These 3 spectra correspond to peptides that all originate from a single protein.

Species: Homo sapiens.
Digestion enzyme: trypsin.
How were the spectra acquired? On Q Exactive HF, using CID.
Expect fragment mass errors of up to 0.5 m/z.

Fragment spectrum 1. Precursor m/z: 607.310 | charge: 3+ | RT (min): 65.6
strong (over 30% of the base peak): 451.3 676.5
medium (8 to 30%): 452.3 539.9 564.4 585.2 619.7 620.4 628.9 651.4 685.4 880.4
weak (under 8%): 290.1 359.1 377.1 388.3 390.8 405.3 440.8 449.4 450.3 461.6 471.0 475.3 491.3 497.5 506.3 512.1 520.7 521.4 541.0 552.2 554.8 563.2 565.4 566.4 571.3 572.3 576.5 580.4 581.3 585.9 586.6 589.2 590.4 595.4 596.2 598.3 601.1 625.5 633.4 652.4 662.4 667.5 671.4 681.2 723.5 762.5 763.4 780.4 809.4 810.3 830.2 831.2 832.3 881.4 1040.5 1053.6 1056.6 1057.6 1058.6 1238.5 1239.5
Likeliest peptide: (+304.21)-SC(+57.02)EQAC(+57.02)ESLK(+304.21), 0.99
Peak identities: 451.3: y1, 564.4: y2, 651.4: y3, 780.4: y4, 471.0: y5^2+, 809.4: b4, 880.4: b5, 440.8: b5^2+, 1040.5: b6, 520.7: b6^2+, 585.2: b7^2+, 628.9: b8^2+, 685.4: b9^2+, 1238.5: b8-18, 619.7: b8-18^2+, 676.5: b9-18^2+, 452.3: y1 iso1, 565.4: y2 iso1, 652.4: y3 iso1, 810.3: b4 iso1, 881.4: b5 iso1

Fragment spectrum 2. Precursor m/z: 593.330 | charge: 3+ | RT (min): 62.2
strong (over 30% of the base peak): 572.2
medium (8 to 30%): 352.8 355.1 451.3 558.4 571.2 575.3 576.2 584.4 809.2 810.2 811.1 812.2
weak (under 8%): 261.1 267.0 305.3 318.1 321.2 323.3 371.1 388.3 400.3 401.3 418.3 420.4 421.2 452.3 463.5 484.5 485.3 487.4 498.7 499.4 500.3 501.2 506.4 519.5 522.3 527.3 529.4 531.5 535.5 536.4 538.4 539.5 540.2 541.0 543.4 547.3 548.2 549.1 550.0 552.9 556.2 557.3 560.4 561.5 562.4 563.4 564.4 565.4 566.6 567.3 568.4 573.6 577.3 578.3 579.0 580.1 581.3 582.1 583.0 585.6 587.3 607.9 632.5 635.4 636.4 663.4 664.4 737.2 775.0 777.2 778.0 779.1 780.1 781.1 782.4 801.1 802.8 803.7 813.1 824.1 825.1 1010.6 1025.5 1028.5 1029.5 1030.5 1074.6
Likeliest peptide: (+304.21)-RQDYEM(+15.99)ALK(+304.21), 0.85
Peak identities: 451.3: y1, 635.4: y3, 782.4: y4, 352.8: b3^2+, 572.2: b6^2+, 607.9: b7^2+, 664.4: b8^2+, 571.2: b2-18, 561.5: a2, 452.3: y1 iso1, 636.4: y3 iso1

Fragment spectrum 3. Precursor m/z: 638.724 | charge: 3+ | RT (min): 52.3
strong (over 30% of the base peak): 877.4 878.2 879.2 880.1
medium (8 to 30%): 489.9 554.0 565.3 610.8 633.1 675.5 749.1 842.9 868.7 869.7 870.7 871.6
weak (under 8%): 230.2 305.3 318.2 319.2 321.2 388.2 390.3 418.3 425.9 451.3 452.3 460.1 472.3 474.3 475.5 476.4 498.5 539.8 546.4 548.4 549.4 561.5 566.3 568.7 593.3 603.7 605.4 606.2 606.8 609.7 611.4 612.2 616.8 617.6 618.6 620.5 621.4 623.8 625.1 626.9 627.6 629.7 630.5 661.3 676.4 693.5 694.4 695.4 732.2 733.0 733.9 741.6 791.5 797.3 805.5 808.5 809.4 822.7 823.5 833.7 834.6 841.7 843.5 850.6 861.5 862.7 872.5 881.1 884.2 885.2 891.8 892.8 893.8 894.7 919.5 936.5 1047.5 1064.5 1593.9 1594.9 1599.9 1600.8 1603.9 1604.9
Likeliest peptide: (+304.21)-LK(+304.21)QQNENK(+304.21), 0.99
Peak identities: 451.3: y1, 565.3: y2, 694.4: y3, 808.5: y4, 936.5: y5, 1064.5: y6, 749.1: y7^2+, 418.3: b1, 850.6: b2, 425.9: b2^2+, 489.9: b3^2+, 554.0: b4^2+, 610.8: b5^2+, 675.5: b6^2+, 919.5: y5-17, 390.3: a1, 633.1: precursor-18^3+, 452.3: y1 iso1, 566.3: y2 iso1, 695.4: y3 iso1, 809.4: y4 iso1

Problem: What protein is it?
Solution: Probable helicase with zinc finger domain (HELZ, P42694).